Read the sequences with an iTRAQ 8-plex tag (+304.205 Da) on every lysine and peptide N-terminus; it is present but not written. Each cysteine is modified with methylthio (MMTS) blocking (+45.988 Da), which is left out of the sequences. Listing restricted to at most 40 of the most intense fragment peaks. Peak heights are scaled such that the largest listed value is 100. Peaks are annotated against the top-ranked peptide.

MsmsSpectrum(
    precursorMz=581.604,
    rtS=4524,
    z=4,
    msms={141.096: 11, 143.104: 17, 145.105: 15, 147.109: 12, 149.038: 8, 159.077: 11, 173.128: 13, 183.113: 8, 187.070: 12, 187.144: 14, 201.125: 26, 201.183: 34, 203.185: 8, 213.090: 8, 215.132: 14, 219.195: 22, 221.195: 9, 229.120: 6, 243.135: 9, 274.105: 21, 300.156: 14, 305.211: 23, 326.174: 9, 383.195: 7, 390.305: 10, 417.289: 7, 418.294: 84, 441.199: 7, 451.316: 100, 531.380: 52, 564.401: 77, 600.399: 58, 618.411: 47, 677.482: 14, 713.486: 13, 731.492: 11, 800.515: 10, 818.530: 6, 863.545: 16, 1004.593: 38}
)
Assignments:
| m/z | ion |
|---|---|
| 451.316 | y1 |
| 564.401 | y2 |
| 677.482 | y3 |
| 863.545 | y5 |
| 418.294 | b1 |
| 531.380 | b2 |
| 618.411 | b3 |
| 731.492 | b4 |
| 818.530 | b5 |
| 1004.593 | b7 |
| 600.399 | b3-18 |
| 713.486 | b4-18 |
| 800.515 | b5-18 |
| 390.305 | a1 |
| 159.077 | int. SA |
| 187.070 | int. AD |
| 300.156 | int. ADI |
| 305.211 | intact tag |
ID: ILSISADIETIGEILK (99%)
Mods: only the fixed ones | Calculated monoisotopic mass: 2322.3871 Da | Backbone bonds with an ion: 10 of 15 | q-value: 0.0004 | Organism: Homo sapiens | Order taken from the database: A6-D7, I8-I11, G12-E13

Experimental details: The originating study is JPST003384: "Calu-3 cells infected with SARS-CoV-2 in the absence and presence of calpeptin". This one is from Homo sapiens. Experimental condition: strain: Calu-3; material: cells. The sample was digested using trypsin. The instrument in this experiment was TripleTOF 5600.